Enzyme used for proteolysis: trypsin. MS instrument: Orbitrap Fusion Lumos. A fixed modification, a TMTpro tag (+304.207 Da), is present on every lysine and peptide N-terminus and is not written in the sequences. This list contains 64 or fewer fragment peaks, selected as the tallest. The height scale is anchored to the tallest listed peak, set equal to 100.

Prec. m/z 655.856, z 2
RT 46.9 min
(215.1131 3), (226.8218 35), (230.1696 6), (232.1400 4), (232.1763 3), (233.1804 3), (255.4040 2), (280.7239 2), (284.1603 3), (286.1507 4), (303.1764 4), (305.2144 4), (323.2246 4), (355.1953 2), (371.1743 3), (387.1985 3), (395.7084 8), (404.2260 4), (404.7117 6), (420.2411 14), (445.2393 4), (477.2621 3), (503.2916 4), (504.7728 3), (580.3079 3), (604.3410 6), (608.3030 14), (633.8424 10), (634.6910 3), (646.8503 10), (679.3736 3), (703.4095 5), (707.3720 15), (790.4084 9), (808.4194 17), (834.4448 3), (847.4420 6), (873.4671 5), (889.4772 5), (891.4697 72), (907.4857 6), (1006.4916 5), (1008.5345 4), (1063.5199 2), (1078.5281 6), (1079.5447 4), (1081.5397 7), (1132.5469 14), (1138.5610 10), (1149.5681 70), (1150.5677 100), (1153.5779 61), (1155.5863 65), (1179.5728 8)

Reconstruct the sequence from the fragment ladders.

Precursor at m/z 655.856 and 2+, hence neutral mass 1309.697 Da.

Starting from water plus a proton (19.018), the y series reads from the C-terminus:
y2 232.1400: +213.1222 = a gap (could be G + R, or N + V, in either order)
y3 303.1764: +71.0364 = A
y4 404.2260: +101.0496 = T
y5 503.2916: +99.0656 = V
y6 604.3410: +101.0494 = T
y7 703.4095: +99.0685 = V
y8 834.4448: +131.0353 = M
y9 891.4697: +57.0249 = G
The whole peptide (MH+) lies 419.24 above the last y ion, matching D with the terminal +304.21

Take a proton (1.007) as the start and read the b series from the N-terminus:
b1 420.2411: +419.2338 = D with the terminal +304.21
b2 477.2621: +57.0210 = G
b3 608.3030: +131.0409 = M
b4 707.3720: +99.0690 = V
b5 808.4194: +101.0474 = T
b6 907.4857: +99.0663 = V
b7 1008.5345: +101.0488 = T
Step from the last b ion to MH+ less water: 284.16 = a gap (could be Q + R, in either order)

These steps get as far as DGMVTVTA[213.1222 Da], leaving the gaps open.

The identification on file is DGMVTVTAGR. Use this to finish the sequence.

213.1222 = GR (calculated 213.123)
Total: 1309.698 Da calculated, 1309.697 Da from the precursor.

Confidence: 99%
Fragment annotation:
- 891.4697: y9
- 808.4194: b5
- 707.3720: b4
- 608.3030: b3
- 420.2411: b1
- 646.8503: parent-H2O 2+
- 790.4084: b5-H2O
- 604.3410: y6
- 907.4857: b6
- 889.4772: b6-H2O
- 703.4095: y7
- 873.4671: y9-H2O
- 503.2916: y5
- 305.2144: cleaved tag
- 1008.5345: b7
- 232.1400: y2
- 303.1764: y3
- 404.2260: y4
- 286.1507: y3-NH3
- 387.1985: y4-NH3
- 580.3079: a3
- 834.4448: y8
- 679.3736: a4
- 477.2621: b2
- 215.1131: y2-NH3